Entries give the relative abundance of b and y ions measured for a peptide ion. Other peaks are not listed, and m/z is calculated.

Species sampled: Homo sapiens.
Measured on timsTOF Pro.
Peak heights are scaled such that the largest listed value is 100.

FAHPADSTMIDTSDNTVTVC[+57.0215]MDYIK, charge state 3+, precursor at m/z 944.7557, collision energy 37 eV
m/z=356.172 height=71 id=b3
m/z=639.289 height=81 id=b6
m/z=672.320 height=75 id=y11++
m/z=726.321 height=50 id=b7
m/z=745.317 height=100 id=b14++
m/z=829.358 height=56 id=y6
m/z=1002.454 height=21 id=b19++
m/z=1029.474 height=61 id=y8
m/z=1071.493 height=64 id=b10
m/z=1097.489 height=29 id=y19++
m/z=1128.543 height=40 id=y9

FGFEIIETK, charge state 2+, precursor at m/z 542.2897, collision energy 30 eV
m/z=481.208 height=34 id=b4
m/z=490.287 height=49 id=y4
m/z=603.371 height=33 id=y5
m/z=732.414 height=100 id=y6
m/z=879.482 height=44 id=y7
m/z=936.504 height=58 id=y8

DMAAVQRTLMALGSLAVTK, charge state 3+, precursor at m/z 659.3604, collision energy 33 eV
m/z=247.075 height=71 id=b2
m/z=318.112 height=51 id=b3
m/z=675.404 height=73 id=y7
m/z=680.903 height=48 id=y13++
m/z=788.488 height=30 id=y8
m/z=794.466 height=100 id=y15++
m/z=859.525 height=22 id=y9
m/z=986.509 height=47 id=b9
m/z=990.565 height=48 id=y10

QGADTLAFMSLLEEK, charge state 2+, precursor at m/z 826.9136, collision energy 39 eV
m/z=372.151 height=42 id=b4
m/z=405.198 height=20 id=y3
m/z=473.199 height=40 id=b5
m/z=518.282 height=100 id=y4
m/z=657.320 height=46 id=b7
m/z=718.398 height=48 id=y6
m/z=804.389 height=30 id=b8
m/z=849.439 height=77 id=y7
m/z=935.429 height=26 id=b9
m/z=996.507 height=41 id=y8
m/z=1022.461 height=23 id=b10
m/z=1067.544 height=36 id=y9
m/z=1180.628 height=37 id=y10
m/z=1281.676 height=32 id=y11
m/z=1396.703 height=26 id=y12

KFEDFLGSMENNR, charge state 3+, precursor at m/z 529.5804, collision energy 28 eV
m/z=403.205 height=47 id=y3
m/z=405.213 height=46 id=b3
m/z=419.211 height=74 id=b7++
m/z=520.240 height=100 id=b4
m/z=528.247 height=54 id=b9++
m/z=532.247 height=56 id=y4
m/z=534.251 height=45 id=y9++
m/z=663.288 height=60 id=y5
m/z=667.309 height=67 id=b5
m/z=750.320 height=30 id=y6
m/z=780.393 height=39 id=b6
m/z=807.341 height=53 id=y7
m/z=837.414 height=50 id=b7
m/z=924.446 height=52 id=b8

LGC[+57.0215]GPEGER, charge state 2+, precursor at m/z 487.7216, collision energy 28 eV
m/z=331.143 height=31 id=b3
m/z=361.183 height=49 id=y3
m/z=388.165 height=41 id=b4
m/z=490.226 height=27 id=y4
m/z=587.278 height=45 id=y5
m/z=644.300 height=74 id=y6
m/z=671.282 height=44 id=b7
m/z=804.331 height=47 id=y7
m/z=861.352 height=100 id=y8

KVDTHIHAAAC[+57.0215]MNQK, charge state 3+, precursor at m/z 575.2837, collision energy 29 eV
m/z=275.171 height=100 id=y2
m/z=416.227 height=89 id=b7++
m/z=451.746 height=50 id=b8++
m/z=487.264 height=63 id=b9++
m/z=515.732 height=61 id=y9++
m/z=520.255 height=22 id=y4
m/z=581.304 height=35 id=b5
m/z=602.798 height=67 id=b11++
m/z=668.318 height=65 id=b12++
m/z=680.285 height=36 id=y5
m/z=691.327 height=44 id=y12++
m/z=694.388 height=53 id=b6
m/z=748.840 height=92 id=y13++
m/z=751.323 height=24 id=y6
m/z=798.375 height=53 id=y14++
m/z=822.360 height=43 id=y7
m/z=893.397 height=40 id=y8
m/z=902.484 height=35 id=b8
m/z=1030.456 height=44 id=y9
m/z=1044.558 height=34 id=b10

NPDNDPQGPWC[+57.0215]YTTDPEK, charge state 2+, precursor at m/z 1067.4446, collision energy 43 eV
m/z=373.208 height=26 id=y3
m/z=441.173 height=79 id=b4
m/z=556.200 height=100 id=b5
m/z=690.330 height=45 id=y6
m/z=781.311 height=30 id=b7
m/z=838.333 height=70 id=b8
m/z=1013.424 height=14 id=y8
m/z=1121.465 height=36 id=b10
m/z=1296.557 height=30 id=y10

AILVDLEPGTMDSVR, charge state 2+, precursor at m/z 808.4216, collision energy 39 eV
m/z=298.213 height=28 id=b3
m/z=361.219 height=32 id=y3
m/z=397.281 height=13 id=b4
m/z=476.246 height=12 id=y4
m/z=512.308 height=27 id=b5
m/z=607.287 height=16 id=y5
m/z=625.392 height=17 id=b6
m/z=708.334 height=19 id=y6
m/z=754.435 height=12 id=b7
m/z=765.356 height=8 id=y7
m/z=862.409 height=100 id=y8
m/z=991.451 height=19 id=y9
m/z=1104.535 height=24 id=y10
m/z=1219.562 height=22 id=y11
m/z=1318.631 height=8 id=y12
m/z=1431.715 height=5 id=y13

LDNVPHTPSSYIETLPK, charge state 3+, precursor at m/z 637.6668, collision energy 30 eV
m/z=229.118 height=21 id=b2
m/z=244.166 height=43 id=y2
m/z=343.161 height=55 id=b3
m/z=432.247 height=43 id=y7++
m/z=442.230 height=74 id=b4
m/z=458.297 height=20 id=y4
m/z=539.282 height=24 id=b5
m/z=567.806 height=49 id=y10++
m/z=587.340 height=57 id=y5
m/z=676.341 height=7 id=b6
m/z=686.859 height=27 id=y12++
m/z=700.424 height=25 id=y6
m/z=735.385 height=100 id=y13++
m/z=777.389 height=19 id=b7
m/z=784.920 height=40 id=y14++
m/z=834.417 height=8 id=b15++
m/z=841.941 height=8 id=y15++
m/z=863.487 height=17 id=y7
m/z=874.442 height=18 id=b8
m/z=899.455 height=24 id=y16++
m/z=950.519 height=31 id=y8
m/z=961.474 height=16 id=b9
m/z=1037.551 height=24 id=y9
m/z=1048.506 height=20 id=b10
m/z=1134.604 height=23 id=y10
m/z=1211.569 height=19 id=b11
m/z=1235.652 height=28 id=y11
m/z=1324.653 height=22 id=b12
m/z=1469.763 height=9 id=y13

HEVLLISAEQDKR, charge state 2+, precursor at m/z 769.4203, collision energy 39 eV
m/z=267.109 height=48 id=b2
m/z=303.214 height=88 id=y2
m/z=366.177 height=96 id=b3
m/z=418.241 height=27 id=y3
m/z=479.261 height=36 id=b4
m/z=546.299 height=100 id=y4
m/z=592.345 height=10 id=b5
m/z=675.342 height=77 id=y5
m/z=705.429 height=29 id=b6
m/z=746.379 height=39 id=y6
m/z=792.461 height=45 id=b7
m/z=833.411 height=39 id=y7
m/z=946.495 height=30 id=y8
m/z=992.541 height=29 id=b9
m/z=1059.579 height=23 id=y9
m/z=1172.663 height=13 id=y10
m/z=1271.732 height=39 id=y11
m/z=1400.774 height=13 id=y12